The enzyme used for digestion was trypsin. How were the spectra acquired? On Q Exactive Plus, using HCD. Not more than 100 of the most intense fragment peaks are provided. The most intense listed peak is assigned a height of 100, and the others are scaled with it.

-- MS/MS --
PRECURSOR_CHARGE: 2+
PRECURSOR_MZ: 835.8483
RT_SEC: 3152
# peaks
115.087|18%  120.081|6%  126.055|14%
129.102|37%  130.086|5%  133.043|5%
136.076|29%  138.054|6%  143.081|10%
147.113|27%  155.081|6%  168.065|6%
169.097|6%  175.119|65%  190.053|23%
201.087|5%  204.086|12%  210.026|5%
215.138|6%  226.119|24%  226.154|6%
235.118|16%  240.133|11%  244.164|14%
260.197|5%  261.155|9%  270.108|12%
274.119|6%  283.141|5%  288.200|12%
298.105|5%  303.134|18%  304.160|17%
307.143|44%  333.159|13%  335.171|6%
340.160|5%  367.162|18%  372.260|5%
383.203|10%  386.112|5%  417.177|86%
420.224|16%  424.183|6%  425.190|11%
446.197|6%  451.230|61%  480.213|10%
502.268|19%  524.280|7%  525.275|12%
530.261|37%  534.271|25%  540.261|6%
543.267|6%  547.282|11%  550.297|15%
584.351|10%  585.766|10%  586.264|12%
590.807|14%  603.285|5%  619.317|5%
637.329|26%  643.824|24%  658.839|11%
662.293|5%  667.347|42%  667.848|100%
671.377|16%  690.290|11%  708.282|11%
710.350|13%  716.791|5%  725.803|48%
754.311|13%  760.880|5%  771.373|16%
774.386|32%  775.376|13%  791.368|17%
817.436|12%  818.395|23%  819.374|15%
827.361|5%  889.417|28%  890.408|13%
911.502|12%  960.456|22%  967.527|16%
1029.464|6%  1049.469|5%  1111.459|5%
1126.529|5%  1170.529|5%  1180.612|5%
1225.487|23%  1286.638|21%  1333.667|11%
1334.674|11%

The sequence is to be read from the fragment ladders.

Neutral precursor mass: 1669.682 Da, from m/z 835.8483 at charge 2+.

Stepping through the y ions from the C-terminus, beginning from water plus a proton (19.018):
y1 175.119: +156.101 = R
y2 304.160: +129.041 = E
y3 451.230: +147.070 = F
y4 550.297: +99.067 = V
y5 637.329: +87.032 = S
y6 774.386: +137.057 = H
y7 889.417: +115.031 = D
y8 960.456: +71.039 = A
y9 1111.459: +151.003 = C(+47.98)
y 1225.487: +114.028 = maybe N, or G + G
The whole peptide (MH+) lies 445.20 above the last y ion, matching a gap, left open

Sequence with mass gaps: {445.20}{114.028}C(triox)ADHSVFER.

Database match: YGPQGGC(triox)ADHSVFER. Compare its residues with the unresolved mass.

445.20: YGPQ, 445.196 by calculation
114.028: GG, 114.043 by calculation
Its calculated mass is 1669.679 Da, and the precursor gives 1669.682.

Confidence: 90%
Interpreted peaks: 120.08 [immonium F]; 136.08 [immonium Y]; 175.12 [y(1)+]; 283.14 [int(GPQ)]; 304.16 [y(2)+]; 340.16 [int(GPQG)]; 446.20 [b(4)+]; 451.23 [y(3)+]; 550.30 [y(4)+]; 619.32 [y(5)-H2O+]; 637.33 [y(5)+]; 716.79 [y(13)-H2O++]; 725.80 [y(13)++]; 754.31 [y(14)++]; 774.39 [y(6)+]; 889.42 [y(7)+]; 960.46 [y(8)+]; 1111.46 [y(9)+]; 1225.49 [y(11)+]